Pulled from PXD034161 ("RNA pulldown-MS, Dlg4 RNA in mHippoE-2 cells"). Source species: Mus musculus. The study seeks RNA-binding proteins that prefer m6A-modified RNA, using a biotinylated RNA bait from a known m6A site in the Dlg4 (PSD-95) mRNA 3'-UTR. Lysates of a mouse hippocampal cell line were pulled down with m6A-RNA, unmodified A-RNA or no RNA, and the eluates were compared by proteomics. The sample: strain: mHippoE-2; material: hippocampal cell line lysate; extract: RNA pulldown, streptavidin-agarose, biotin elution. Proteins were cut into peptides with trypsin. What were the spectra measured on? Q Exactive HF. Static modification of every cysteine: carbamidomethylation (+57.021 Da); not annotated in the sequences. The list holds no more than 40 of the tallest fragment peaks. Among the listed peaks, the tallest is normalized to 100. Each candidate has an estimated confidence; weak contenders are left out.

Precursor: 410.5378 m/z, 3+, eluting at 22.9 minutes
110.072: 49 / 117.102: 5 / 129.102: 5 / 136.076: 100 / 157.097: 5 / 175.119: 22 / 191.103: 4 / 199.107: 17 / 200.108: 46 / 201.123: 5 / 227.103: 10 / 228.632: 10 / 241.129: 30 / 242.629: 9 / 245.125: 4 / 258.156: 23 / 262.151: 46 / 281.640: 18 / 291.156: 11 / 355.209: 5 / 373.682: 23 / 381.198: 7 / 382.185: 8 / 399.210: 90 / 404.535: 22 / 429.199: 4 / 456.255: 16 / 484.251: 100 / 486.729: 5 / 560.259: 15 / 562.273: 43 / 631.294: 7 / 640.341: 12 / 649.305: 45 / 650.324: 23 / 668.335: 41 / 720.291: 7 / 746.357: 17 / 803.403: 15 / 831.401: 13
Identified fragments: y1 at 175.119 | y2 at 262.151 | y3 at 399.210 | y3++ at 200.108 | y4 at 562.273 | y4++ at 281.640 | y5 at 649.305 | y6 at 746.357 | y6++ at 373.682 | y8++ at 486.729 | b2 at 258.156 | b3 at 355.209 | b4 at 484.251 | b4++ at 242.629 | b5++ at 291.156 | b6 at 668.335 | b7 at 831.401 | y2-NH3 at 245.125 | y3-H2O at 381.198 | y3-NH3 at 382.185 | y3-H2O++ at 191.103 | y5-H2O at 631.294 | y7-H2O++ at 429.199 | b2-NH3 at 241.129 | b6-H2O at 650.324 | a4 at 456.255 | a6 at 640.341 | a7 at 803.403 | prec-H2O+++ at 404.535 | int PE-CO at 199.107 | int PE at 227.103 | Imm-H at 110.072 | Imm-Y at 136.076
Best match: TRPEPSYHSR, 0.99
Formula: C52H80N18O17 | Monoisotopic mass: 1228.5949 Da | Error: -2.7 ppm | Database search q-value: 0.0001 | Observed mass: 1228.592 Da | Stretches of unproven order: T1-R2